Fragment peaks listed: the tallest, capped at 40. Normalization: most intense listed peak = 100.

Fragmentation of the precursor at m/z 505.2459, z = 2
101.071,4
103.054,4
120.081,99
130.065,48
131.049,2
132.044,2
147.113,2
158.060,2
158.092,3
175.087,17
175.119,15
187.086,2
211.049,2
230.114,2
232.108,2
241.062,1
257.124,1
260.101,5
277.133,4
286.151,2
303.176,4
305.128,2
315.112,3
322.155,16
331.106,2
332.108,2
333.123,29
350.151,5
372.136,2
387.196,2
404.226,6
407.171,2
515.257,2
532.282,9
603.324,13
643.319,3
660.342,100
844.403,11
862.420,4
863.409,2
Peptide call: FW[+15.9949]GAQTQR
Est. probability: 90%
Modified residues: oxidation on W2
Error: -0.5 ppm
Explained intensity: 71%
Cleavages seen: 7 of 7
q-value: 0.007
Protein: Fumarate hydratase class II (fumC, P07343)
Location: 20-27
Organism: Bacillus subtilis
Neutral mass: 1008.477 Da
Fragment assignments: imm(Q) (101.071) | imm(F) (120.081) | y(1)-NH3 (158.092) | y(1) (175.119) | internal QT (230.114) | internal W[+15.9949]G-CO (232.108) | internal GAQ (257.124) | internal W[+15.9949]G (260.101) | y(2)-NH3 (286.151) | y(2) (303.176) | a(2) (322.155) | b(2) (350.151) | y(3)-NH3 (387.196) | y(3) (404.226) | b(3) (407.171) | y(4)-NH3 (515.257) | y(4) (532.282) | y(5) (603.324) | y(6)-NH3 (643.319) | y(6) (660.342) | y(7)-H2O (844.403) | y(7) (862.420)

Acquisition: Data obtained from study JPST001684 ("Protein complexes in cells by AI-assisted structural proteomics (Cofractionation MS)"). The sample was prepared from Bacillus subtilis subsp. subtilis str. 168. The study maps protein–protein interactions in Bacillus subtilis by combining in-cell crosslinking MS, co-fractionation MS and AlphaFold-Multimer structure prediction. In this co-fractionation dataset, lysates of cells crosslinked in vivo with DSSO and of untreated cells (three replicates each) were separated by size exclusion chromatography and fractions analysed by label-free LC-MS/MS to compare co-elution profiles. The sample: strain: 168. Protein cleavage by trypsin. The spectra were recorded on Q Exactive.